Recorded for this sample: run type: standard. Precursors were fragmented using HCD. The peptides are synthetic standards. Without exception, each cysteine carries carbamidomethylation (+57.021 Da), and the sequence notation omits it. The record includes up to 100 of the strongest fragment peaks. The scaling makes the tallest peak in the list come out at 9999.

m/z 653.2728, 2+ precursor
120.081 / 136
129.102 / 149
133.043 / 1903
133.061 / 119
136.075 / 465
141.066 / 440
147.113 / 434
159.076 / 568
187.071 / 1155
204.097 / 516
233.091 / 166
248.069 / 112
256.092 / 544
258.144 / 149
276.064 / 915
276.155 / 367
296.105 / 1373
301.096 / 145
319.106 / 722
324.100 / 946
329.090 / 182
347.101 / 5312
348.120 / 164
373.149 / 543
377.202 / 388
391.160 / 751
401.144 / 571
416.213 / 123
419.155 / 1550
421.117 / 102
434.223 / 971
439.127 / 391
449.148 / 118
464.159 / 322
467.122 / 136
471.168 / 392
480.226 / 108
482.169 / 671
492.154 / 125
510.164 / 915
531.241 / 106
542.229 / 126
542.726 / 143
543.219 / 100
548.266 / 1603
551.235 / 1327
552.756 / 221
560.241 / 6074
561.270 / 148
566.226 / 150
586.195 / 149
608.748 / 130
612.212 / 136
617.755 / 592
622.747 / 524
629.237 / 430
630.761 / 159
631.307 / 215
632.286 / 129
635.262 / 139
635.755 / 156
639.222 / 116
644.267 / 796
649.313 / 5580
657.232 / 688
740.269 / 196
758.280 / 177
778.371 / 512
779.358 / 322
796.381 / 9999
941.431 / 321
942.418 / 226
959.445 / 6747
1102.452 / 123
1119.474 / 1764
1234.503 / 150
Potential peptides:
* ADCYFTNGTEK (prob. 99%)
Mods: only the fixed ones | Formula: C55H80N14O21S | Calculated monoisotopic mass: 1304.5343 Da | Precursor neutral mass: 1304.531 Da
Peak labels:
ion	m/z
imm F	120.081
y1-H2O	129.102
imm C(cam)	133.043
imm Y	136.075
y1	147.113
a2	159.076
b2	187.071
int DC-CO	248.069
y2-H2O	258.144
int DC	276.064
y2	276.155
int CY-CO	296.105
a3	319.106
int CY	324.100
b3-H2O	329.090
b3	347.101
y3	377.202
y4-H2O	416.213
y4	434.223
int DCY	439.127
int CYF	471.168
y8++	480.226
a4	482.169
b4-H2O	492.154
b4	510.164
y5-NH3	531.241
y5	548.266
y9-H2O++	551.235
y9++	560.241
int DCYF	586.195
y10-H2O++	608.748
y10++	617.755
a5	629.237
y6-H2O	631.307
y6-NH3	632.286
b5-H2O	639.222
precursor-H2O++	644.267
y6	649.313
b5	657.232
b6-H2O	740.269
b6	758.280
y7-H2O	778.371
y7-NH3	779.358
y7	796.381
y8-H2O	941.431
y8-NH3	942.418
y8	959.445
y9-NH3	1102.452
y9	1119.474
y10	1234.503